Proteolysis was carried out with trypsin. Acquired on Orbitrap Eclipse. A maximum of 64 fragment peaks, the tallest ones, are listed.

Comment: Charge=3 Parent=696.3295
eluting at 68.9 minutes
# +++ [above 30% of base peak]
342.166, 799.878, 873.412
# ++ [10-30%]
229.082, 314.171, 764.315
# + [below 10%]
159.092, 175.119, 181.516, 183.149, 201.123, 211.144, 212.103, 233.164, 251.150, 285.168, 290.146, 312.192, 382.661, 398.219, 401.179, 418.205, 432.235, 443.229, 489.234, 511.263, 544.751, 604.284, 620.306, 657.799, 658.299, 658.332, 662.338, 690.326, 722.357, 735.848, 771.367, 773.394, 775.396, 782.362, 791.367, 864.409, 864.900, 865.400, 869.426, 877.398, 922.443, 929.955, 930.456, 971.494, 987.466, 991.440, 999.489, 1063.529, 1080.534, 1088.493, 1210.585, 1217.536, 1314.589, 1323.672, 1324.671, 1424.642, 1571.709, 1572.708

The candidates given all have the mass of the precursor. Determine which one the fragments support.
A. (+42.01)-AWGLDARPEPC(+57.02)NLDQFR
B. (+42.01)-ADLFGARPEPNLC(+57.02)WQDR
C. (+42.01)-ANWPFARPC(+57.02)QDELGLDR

Option B. Number of matched b and y ions: 2 for A, 27 for B and 6 for C.

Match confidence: 0.99
Annotated peaks: [(873.412, "y14^2+"), (799.878, "y13^2+"), (342.166, "b3"), (314.171, "a3"), (229.082, "b2"), (764.315, "y5"), (865.400, "y14-NH3^2+ M+1"), (771.367, "y12^2+"), (604.284, "y4"), (544.751, "y8^2+"), (175.119, "y1"), (1088.493, "y8"), (489.234, "b4"), (735.848, "y11^2+"), (999.489, "b9"), (1314.589, "y10"), (930.456, "y15^2+ M+1"), (791.367, "y13-NH3^2+"), (1210.585, "b11"), (864.900, "y14-NH3^2+"), (773.394, "b7"), (987.466, "y16^2+"), (877.398, "y6"), (418.205, "y3"), (929.955, "y15^2+"), (658.299, "y10^2+ M+1"), (382.661, "y5^2+"), (432.235, "int. FGAR"), (657.799, "y10^2+"), (159.092, "immonium W"), (212.103, "int. PN"), (690.326, "parent-H2O^3+"), (991.440, "y7"), (662.338, "b12^2+"), (290.146, "y2"), (864.409, "y14-H2O^2+"), (971.494, "a9"), (620.306, "y15^3+"), (1324.671, "b12 M+1"), (1217.536, "y9"), (285.168, "int. GAR"), (401.179, "y3-NH3"), (1323.672, "b12")]